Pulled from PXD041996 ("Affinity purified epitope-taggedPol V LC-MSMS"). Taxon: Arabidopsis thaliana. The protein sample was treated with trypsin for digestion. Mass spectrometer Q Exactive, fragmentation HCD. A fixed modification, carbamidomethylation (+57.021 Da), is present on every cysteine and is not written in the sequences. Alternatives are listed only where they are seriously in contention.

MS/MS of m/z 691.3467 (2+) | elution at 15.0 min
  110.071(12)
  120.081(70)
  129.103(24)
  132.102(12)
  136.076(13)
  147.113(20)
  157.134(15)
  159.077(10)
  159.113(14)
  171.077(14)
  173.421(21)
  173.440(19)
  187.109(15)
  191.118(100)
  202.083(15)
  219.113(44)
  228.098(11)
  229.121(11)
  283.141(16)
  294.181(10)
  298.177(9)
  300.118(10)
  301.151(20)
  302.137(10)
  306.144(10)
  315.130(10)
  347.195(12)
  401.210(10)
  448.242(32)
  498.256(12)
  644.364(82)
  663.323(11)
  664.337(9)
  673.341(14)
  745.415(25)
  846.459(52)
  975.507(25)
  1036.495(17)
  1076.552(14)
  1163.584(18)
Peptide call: AFSTETTPVTAEK
ID confidence: secure, 99%
PTMs: none
Molecular formula: C60H96N14O23
Calculated monoisotopic mass: 1380.6773 Da
Mass error: +1.1 ppm
Bond coverage: 9 of 12
Residues the ladder does not order: A1-F2, P8-V9, A11-E12
Ion assignments: {"147.11": "y1", "347.20": "y3", "448.24": "y4", "644.36": "y6", "745.42": "y7", "846.46": "y8", "975.51": "y9", "1076.55": "y10", "1163.58": "y11", "219.11": "b2", "306.14": "b3", "129.10": "y1-H2O", "191.12": "a2", "298.18": "internal TPV", "302.14": "internal TAE", "498.26": "internal PVTAE", "120.08": "Imm-F"}